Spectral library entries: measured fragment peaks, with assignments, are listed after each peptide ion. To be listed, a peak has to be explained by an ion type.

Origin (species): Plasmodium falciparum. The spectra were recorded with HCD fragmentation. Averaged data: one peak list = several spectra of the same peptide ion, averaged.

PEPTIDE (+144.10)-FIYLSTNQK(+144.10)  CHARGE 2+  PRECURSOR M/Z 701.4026
997.54/0.23 y7
834.48/0.30 y6
721.40/0.56 y5
634.36/0.27 y4
568.32/0.45 b3
540.33/0.20 a3
533.32/0.21 y3
419.27/0.11 y2
405.26/0.24 b2
402.25/0.48 y2-17
401.26/0.24 y2-18
292.18/0.15 b1
291.21/1.00 y1
145.11/0.41 tag ion
136.08/0.18 imm Y
ID confidence: 99%